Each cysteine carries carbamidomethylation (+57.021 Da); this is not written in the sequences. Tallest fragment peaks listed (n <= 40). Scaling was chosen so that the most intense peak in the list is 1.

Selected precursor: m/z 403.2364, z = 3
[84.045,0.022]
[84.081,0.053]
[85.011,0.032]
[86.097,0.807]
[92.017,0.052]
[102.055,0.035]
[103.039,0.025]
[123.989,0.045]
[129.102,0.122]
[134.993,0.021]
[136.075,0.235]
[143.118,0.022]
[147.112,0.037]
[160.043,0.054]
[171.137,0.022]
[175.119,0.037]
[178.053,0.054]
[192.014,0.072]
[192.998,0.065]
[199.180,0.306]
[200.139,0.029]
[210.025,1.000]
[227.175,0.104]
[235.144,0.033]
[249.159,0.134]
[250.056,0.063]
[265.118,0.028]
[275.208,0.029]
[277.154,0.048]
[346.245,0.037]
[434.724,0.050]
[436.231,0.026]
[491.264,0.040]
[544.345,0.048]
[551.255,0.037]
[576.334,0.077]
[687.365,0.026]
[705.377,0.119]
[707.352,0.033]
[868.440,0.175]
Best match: LLIYETEAKK - very high
Mods: none
Molecular formula: C56H94N12O17
Monoisotopic mass: 1206.6860 Da
Precursor mass error: +1.1 ppm
Intensity explained: 58%
Matched peaks:
[84.045,0.022] imm. E-H2O
[84.081,0.053] imm. K-NH3
[85.011,0.032] unknown
[86.097,0.807] imm. L/I
[92.017,0.052] unknown
[102.055,0.035] imm. E
[103.039,0.025] unknown
[123.989,0.045] unknown
[129.102,0.122] y1-H2O
[134.993,0.021] unknown
[136.075,0.235] imm. Y
[143.118,0.022] unknown
[147.112,0.037] y1
[160.043,0.054] unknown
[171.137,0.022] unknown
[175.119,0.037] unknown
[178.053,0.054] unknown
[192.014,0.072] unknown
[192.998,0.065] unknown
[199.180,0.306] a2
[200.139,0.029] internal AK
[210.025,1.000] unknown
[227.175,0.104] b2
[235.144,0.033] unknown
[249.159,0.134] internal IY-CO
[250.056,0.063] unknown
[265.118,0.028] unknown
[275.208,0.029] y2
[277.154,0.048] internal IY
[346.245,0.037] y3
[434.724,0.050] y7^2+
[436.231,0.026] unknown
[491.264,0.040] y8^2+
[544.345,0.048] unknown
[551.255,0.037] unknown
[576.334,0.077] y5
[687.365,0.026] y6-H2O
[705.377,0.119] y6
[707.352,0.033] unknown
[868.440,0.175] y7

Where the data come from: Organisms in this study: Homo sapiens and Mus musculus. Peptides were generated by digestion with trypsin. Acquisition instrument: Q Exactive.